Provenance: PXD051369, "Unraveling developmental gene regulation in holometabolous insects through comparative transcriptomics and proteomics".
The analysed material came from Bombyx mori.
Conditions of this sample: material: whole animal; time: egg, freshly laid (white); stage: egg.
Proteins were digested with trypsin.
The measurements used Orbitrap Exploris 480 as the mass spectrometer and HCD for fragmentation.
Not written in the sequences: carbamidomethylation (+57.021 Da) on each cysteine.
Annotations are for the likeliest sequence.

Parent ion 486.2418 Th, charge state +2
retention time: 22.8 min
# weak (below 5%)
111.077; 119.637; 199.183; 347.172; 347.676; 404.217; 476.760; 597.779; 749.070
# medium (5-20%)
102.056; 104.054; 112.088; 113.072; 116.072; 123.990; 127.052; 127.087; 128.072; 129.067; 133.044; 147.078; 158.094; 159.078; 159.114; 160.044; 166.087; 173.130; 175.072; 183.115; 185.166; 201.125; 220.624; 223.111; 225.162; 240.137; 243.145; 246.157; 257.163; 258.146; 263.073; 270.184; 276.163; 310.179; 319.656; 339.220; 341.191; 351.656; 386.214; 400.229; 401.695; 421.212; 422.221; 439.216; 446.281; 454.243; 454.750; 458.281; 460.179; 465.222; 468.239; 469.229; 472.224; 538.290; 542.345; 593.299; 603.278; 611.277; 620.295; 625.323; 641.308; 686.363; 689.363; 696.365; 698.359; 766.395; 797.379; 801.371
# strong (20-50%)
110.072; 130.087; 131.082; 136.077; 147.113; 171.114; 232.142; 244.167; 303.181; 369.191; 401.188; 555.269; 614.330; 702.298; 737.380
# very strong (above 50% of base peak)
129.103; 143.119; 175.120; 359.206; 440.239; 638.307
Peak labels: Imm-M at 104.054, Imm-H at 110.072, Imm-H M+1 at 111.077, Imm-R-NH3 at 112.088, a2 at 143.119, y1-NH3 at 158.094, b2 at 171.114, y1 at 175.120, y4²⁺ at 220.624, y2 at 246.157, b3 at 270.184, y3 at 303.181, y6-CH4SO²⁺ at 319.656, y6²⁺ at 351.656, y7-CH4SO²⁺ at 369.191, y7²⁺ at 401.188, y4 at 440.239, parent-CH4SO²⁺ at 454.243, y5 at 555.269, y6-CH4SO at 638.307, y6 at 702.298, b8 at 797.379, y7 at 801.371
Shortlist:
- GLVM[Oxidation]DHGAR	99%
Formula: C39H66N14O13S
Calculated monoisotopic mass: 970.4654 Da
Precursor error: +3.7 ppm
Bond coverage: 7 of 8
Source protein: Chaperonin subunit 6a zeta (692796, Q2F6C3)
Taxon: Bombyx mori